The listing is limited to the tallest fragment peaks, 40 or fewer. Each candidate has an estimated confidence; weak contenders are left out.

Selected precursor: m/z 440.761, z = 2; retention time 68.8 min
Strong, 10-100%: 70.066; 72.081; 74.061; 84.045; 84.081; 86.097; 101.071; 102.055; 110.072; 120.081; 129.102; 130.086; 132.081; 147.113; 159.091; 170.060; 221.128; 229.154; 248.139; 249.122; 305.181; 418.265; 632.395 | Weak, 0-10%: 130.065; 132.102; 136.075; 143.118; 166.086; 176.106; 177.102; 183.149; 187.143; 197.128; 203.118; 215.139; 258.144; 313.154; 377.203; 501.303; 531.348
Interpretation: TFTIIGTK
Reliability: 99%
PTMs: none
Molecular formula: C41H69N9O12
Explained intensity: 57%
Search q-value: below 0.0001
Protein: Uncharacterized protein (LOC100330916, A0AC58G479)
Protein positions: 272-279
Observed mass: 879.507 Da
Order taken from the database: T1-F2, G6-T7
Peak annotations: a1 74.061, K-NH3 immonium 84.081, L/I immonium 86.097, F immonium 120.081, y1-H2O 129.102, y1-NH3 130.086, y1 147.113, TI-CO internal 187.143, TI-H2O internal 197.128, TI internal 215.139, a2 221.128, b2 249.122, y3 305.181, y4 418.265, y5 531.348, y6 632.395

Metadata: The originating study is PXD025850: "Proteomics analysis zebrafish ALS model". Source species: Danio rerio. Sample details: material: whole larvae; time: 6 days post fertilization. Digestion of the proteins employed trypsin. Recorded on Q Exactive.